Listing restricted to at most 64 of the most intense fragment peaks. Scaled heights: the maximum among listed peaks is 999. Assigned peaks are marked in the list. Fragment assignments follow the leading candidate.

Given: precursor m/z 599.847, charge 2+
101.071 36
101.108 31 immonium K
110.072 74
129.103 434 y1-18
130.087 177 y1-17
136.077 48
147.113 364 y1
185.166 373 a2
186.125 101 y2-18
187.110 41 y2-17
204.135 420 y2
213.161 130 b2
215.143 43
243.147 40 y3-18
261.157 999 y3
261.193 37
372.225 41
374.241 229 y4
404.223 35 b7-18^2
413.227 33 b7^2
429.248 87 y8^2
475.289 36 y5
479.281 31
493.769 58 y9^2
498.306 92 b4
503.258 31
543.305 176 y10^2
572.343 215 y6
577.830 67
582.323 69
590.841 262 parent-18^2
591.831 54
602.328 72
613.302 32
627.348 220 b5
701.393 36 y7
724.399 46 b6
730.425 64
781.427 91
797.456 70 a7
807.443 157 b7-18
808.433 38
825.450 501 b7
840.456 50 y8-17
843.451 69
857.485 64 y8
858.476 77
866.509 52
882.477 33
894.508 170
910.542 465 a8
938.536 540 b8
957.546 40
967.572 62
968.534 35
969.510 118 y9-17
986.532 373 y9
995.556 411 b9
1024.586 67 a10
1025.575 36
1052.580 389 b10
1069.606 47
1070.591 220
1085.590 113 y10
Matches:
#1 LVEREPTIGGK [almost certain]
Chemical formula: C52H91N15O17; Theoretical neutral mass: 1197.6717 Da; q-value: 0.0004; Measured neutral mass: 1197.679 Da; Specificity: one end was not made by the enzyme

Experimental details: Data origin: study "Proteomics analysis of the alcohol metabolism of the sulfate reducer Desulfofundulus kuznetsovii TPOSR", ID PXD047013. The material is from Desulfofundulus sp. TPOSR. Proteins were subjected to digestion with trypsin. Fragmentation: HCD; instrument: Orbitrap Exploris 480.